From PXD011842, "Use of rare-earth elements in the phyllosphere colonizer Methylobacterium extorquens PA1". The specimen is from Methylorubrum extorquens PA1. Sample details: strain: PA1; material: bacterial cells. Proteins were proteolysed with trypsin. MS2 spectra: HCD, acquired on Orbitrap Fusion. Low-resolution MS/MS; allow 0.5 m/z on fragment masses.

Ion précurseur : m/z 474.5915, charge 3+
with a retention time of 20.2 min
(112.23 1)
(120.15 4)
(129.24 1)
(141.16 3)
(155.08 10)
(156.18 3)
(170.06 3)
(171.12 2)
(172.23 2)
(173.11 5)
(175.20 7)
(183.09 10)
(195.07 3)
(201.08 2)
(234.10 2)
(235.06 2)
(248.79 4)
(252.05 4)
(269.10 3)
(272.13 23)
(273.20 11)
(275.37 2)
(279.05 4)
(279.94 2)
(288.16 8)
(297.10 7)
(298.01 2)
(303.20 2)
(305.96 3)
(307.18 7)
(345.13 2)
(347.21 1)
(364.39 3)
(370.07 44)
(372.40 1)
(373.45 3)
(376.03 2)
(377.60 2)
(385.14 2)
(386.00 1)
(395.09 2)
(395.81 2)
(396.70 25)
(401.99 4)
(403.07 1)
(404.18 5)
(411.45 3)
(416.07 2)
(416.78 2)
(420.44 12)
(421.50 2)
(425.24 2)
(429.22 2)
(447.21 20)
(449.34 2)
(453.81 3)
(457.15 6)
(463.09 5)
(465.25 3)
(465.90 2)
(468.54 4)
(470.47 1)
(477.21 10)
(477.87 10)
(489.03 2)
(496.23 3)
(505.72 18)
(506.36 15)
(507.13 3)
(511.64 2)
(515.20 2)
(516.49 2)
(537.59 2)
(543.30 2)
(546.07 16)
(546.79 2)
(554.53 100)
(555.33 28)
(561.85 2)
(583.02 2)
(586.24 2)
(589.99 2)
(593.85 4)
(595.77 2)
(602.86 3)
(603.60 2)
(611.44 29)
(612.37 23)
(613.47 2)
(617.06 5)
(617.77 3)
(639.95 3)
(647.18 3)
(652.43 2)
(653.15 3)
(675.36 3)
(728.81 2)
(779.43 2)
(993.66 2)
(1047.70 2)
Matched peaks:
173.11	a2
175.20	y1
183.09	b2-H2O
201.08	b2
297.10	b3-H2O
303.20	y2
370.07	y10+++
396.70	b8-H2O++
420.44	y7++
477.21	y8++
505.72	y9++
554.53	y10++
611.44	y11++
Leading candidate: EANPGNARPLVQR
Probability correct: 0.99
Lower-ranked matches: -
Modified residues: none
Molecular formula: C59H100N22O19
Calculated mass: 1420.7535 Da
Measured neutral mass: 1420.753 Da
Residues whose order the peaks leave open: E1-A2, A7-V11